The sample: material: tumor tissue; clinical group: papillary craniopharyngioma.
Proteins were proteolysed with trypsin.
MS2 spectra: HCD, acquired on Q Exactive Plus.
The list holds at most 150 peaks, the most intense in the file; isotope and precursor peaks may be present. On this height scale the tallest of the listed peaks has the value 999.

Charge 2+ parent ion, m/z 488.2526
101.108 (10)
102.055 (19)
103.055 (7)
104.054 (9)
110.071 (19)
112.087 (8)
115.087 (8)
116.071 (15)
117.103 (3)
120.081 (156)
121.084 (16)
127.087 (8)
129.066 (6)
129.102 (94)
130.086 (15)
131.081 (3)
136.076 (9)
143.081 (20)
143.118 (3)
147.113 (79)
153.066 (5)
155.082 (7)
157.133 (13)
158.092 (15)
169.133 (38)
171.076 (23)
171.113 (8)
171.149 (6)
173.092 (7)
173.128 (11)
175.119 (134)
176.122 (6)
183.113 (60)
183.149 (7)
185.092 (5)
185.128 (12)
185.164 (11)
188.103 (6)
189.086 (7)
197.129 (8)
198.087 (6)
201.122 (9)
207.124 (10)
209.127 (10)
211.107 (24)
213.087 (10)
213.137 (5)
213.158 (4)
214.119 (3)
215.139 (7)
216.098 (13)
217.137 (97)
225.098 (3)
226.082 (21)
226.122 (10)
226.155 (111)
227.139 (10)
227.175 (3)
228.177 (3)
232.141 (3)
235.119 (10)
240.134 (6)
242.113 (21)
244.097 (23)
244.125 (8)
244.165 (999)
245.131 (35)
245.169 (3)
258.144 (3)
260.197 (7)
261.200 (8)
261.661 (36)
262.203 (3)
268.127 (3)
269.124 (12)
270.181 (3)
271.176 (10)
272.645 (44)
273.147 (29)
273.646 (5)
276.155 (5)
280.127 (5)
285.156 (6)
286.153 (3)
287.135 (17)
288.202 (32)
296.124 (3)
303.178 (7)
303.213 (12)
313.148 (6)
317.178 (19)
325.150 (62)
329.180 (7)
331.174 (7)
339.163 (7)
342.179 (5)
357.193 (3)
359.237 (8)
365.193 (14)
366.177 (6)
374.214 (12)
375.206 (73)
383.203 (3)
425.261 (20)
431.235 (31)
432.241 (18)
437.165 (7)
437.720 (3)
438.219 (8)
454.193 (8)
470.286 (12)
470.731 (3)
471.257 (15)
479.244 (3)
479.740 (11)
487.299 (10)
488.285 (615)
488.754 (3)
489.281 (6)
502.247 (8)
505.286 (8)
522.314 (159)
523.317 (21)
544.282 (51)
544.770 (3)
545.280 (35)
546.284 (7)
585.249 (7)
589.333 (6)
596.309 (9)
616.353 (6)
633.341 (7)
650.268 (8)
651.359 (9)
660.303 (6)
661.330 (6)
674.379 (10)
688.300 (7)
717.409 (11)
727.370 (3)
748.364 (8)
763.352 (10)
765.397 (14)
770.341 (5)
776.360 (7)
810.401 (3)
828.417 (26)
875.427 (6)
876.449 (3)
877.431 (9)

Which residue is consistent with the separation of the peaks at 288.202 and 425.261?
The separation is 137.059, consistent with histidine (H) at residue mass 137.059.

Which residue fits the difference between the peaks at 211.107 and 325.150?
The distance between the peaks is 114.043, which fits the residue mass of asparagine (N), 114.043.

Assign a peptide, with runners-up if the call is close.
(-17.03)-QVNEPHIR - secure

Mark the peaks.
102.055 is imm E, 110.071 is imm H, 112.087 is imm R-NH3, 158.092 is y1-NH3, 175.119 is y1, 176.122 is y1 iso1, 183.113 is a2, 211.107 is b2, 261.661 is y4++, 271.176 is y2-NH3, 288.202 is y2, 317.178 is y5-H2O++, 325.150 is b3, 383.203 is y6++, 425.261 is y3, 437.165 is b4-NH3, 454.193 is b4, 479.244 is parent-H2O++, 479.740 is parent-NH3++, 505.286 is y4-NH3, 522.314 is y4, 523.317 is y4 iso1, 633.341 is y5-H2O, 651.359 is y5, 688.300 is b6, 765.397 is y6

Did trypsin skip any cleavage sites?
No site was missed.

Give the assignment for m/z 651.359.
The peak at m/z 651.359 is assigned to y5, which represents the last 5 residues (EPHIR), charge 1+.

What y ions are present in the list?
y1, y2, y3, y4, y5 and y6.

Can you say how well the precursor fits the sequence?
A theoretical m/z of 488.2540 puts the error at -2.8 ppm.